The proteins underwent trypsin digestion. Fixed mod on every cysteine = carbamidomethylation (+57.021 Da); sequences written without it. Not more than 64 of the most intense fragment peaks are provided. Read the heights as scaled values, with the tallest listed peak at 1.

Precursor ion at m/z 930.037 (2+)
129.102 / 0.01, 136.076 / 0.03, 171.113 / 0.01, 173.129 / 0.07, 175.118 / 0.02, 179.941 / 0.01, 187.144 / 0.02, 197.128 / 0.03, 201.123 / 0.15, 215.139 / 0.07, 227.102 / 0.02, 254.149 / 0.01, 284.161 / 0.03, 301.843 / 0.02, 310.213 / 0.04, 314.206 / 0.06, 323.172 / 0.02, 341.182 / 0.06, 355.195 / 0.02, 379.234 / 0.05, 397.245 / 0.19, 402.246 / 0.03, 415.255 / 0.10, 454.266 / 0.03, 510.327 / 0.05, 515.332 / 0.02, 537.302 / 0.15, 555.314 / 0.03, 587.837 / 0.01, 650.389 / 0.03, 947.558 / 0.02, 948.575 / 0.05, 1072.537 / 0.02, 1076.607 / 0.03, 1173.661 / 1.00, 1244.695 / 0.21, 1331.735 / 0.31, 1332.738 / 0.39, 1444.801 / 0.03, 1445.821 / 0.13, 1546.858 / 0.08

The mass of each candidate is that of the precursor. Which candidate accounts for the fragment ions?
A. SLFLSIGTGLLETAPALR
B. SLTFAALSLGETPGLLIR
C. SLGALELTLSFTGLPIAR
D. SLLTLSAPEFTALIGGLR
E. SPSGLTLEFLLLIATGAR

SLLTLSAPEFTALIGGLR, labeled D. The b and y ions that match come to 3 for A, 2 for B, 2 for C, 12 for D and 1 for E.

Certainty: 99%
Fragment matches:
m/z 1173.661: y11
m/z 1332.738: y13 isotope
m/z 1331.735: y13
m/z 1244.695: y12
m/z 397.245: b4-H2O
m/z 201.123: b2
m/z 415.255: b4
m/z 173.129: a2
m/z 215.139: int(LT)
m/z 314.206: b3
m/z 510.327: b5-H2O
m/z 197.128: int(LT-H2O)
m/z 402.246: y4
m/z 1076.607: y10
m/z 1444.801: y14
m/z 175.118: y1
m/z 947.558: y9
m/z 227.102: int(PE)
m/z 515.332: y5
m/z 187.144: int(LT-CO)
m/z 171.113: int(IG)